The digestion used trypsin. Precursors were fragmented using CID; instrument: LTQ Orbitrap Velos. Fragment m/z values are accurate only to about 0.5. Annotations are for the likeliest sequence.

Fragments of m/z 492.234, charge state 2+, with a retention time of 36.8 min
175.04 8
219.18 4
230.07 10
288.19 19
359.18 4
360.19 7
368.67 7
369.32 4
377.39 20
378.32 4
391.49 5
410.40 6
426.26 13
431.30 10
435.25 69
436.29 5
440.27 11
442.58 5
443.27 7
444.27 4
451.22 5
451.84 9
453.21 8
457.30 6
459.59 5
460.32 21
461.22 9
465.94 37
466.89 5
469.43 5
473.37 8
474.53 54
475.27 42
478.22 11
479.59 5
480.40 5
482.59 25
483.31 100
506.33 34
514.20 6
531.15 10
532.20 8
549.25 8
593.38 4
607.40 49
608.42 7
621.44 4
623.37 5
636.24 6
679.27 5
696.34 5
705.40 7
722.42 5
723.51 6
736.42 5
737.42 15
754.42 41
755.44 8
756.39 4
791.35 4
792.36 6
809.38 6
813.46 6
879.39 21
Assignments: prec-H2O 2+ 483.31; y3 435.25; y5 607.40; y6 754.42; y4 506.33; b4-H2O 460.32; y2 288.19; y6-NH3 737.42; y7-H2O 2+ 426.26; b4 478.22; b5-H2O 531.15; b2 230.07; b5 549.25; y6 iso1 755.44; y1 175.04; y5 iso1 608.42; b3-NH3 360.19; b7 809.38; b7-NH3 792.36; y6-H2O 736.42; b6-NH3 679.27; b6 696.34; y3 iso1 436.29; b3-H2O 359.18; b7-H2O 791.35
Putative IDs:
1. NDM(+15.99)TAFLR (very strong, 99%)
PTMs: oxidation on M3; Calculated mass: 982.4542 Da; Matched intensity: 54%; Bonds covered: 6 of 7; Measured neutral mass: 982.453 Da